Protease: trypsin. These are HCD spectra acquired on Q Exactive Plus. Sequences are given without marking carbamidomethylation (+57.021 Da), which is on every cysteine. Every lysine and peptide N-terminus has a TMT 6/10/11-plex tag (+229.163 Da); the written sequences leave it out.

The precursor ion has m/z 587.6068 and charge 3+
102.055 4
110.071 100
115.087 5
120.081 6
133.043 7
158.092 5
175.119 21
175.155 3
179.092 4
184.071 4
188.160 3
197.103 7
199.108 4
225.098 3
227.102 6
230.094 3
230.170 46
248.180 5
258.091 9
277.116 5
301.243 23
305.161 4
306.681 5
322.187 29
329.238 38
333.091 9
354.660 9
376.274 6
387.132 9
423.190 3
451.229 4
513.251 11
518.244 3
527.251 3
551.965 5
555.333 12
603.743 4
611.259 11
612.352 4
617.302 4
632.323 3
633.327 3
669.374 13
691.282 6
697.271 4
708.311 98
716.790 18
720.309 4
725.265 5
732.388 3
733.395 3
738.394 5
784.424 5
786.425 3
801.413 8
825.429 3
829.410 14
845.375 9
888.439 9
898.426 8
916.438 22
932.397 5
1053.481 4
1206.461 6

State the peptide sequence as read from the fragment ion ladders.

The 3+ precursor at m/z 587.6068 corresponds to a neutral mass of 1759.799 Da.

y series, reading in from the C-terminus, initial value water plus a proton (19.018):
y1 175.119: +156.101 = R
y2 322.187: +147.068 = F
y3 451.229: +129.042 = E
y4 611.259: +160.030 = C(+57.02)
y5 708.311: +97.052 = P
y6 845.375: +137.064 = H
y7 932.397: +87.022 = S
y? 1206.461: +274.064 = a gap that could be C(+57.02) + N
What remains between the final y ion and the whole peptide (MH+)? 554.34 = a gap that this step does not resolve

b ladder, read from the N-terminal end, beginning with a proton (1.007):
b1 329.238: +328.231 = V with the terminal +229.16
b3 555.333: +226.095 = a gap that could be E + P
b4 612.352: +57.019 = G
b5 669.374: +57.022 = G
b6 829.410: +160.036 = C(+57.02)
b7 916.438: +87.028 = S

Together the steps give V(226.095 Da)GGCSHPCEFR, with each open stretch written as its mass.

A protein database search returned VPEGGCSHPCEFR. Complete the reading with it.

- PE: calculated 226.095, observed 226.095
The whole peptide comes to 1759.797 Da, against 1759.799 measured.

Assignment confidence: 99%
Explained peaks:
  175.119 y1
  322.187 y2
  451.229 y3
  611.259 y4
  708.311 y5
  354.660 y5^2
  845.375 y6
  423.190 y6^2
  932.397 y7
  1206.461 y10
  603.743 y10^2
  716.790 y12^2
  329.238 b1
  555.333 b3
  612.352 b4
  669.374 b5
  829.410 b6
  916.438 b7
  527.251 b8^2
  720.309 b11^2
  158.092 y1-NH3
  305.161 y2-NH3
  691.282 y5-NH3
  898.426 b7-H2O
  518.244 b8-H2O^2
  301.243 a1
  801.413 a6
  888.439 a7
  197.103 int SH-CO
  199.108 int PE-CO
  225.098 int SH
  227.102 int PE
  230.094 int PC-CO
  258.091 int PC
  277.116 int EF
  387.132 int PCE
  102.055 immonium E
  110.071 immonium H
  120.081 immonium F
  133.043 immonium C(cam)
  230.170 whole tag